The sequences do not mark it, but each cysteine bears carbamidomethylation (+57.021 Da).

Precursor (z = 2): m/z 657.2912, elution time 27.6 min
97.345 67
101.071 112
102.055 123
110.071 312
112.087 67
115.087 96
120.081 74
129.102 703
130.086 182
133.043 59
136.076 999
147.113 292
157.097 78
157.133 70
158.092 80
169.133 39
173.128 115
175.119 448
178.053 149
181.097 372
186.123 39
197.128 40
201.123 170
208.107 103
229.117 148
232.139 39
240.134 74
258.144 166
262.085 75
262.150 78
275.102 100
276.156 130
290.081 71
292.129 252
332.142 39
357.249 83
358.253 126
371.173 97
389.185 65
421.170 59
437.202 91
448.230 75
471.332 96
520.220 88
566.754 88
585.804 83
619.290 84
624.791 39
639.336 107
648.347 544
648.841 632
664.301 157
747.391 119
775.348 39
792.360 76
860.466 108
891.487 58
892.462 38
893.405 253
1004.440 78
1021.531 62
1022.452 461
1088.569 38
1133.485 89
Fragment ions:
y1 +R 175.119
y2 +S 262.150
y3 +W 448.230
y5 +SE 664.301
y6 +Q 792.360
y7 +T 893.405
y8 +E 1022.452
b2 +YQ 292.129
b3 +E 421.170
y1-17 158.092
y8-18 1004.440
y9-17 1133.485
y9-18(2+) 566.754
b2-17 275.102
imm. Q 101.071
imm. E 102.055
imm. R-17 112.087
imm. Y 136.076
First choice: YQETQSEWSR
Posterior probability: 99%
Alternative assignments: nothing close
Molecular formula: C56H80N16O21 | Precursor mass error: -0.4 ppm | Explained intensity: 36% | Cleavages seen: 7 of 9 | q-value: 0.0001 | Precursor neutral mass: 1312.568 Da | Order not shown by the fragments: Y1-Q2, S6-E7

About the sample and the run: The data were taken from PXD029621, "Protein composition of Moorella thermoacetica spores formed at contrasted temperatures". The material is from Moorella thermoacetica ATCC 39073. Digestion: trypsin. Measured on Exactive Plus (HCD).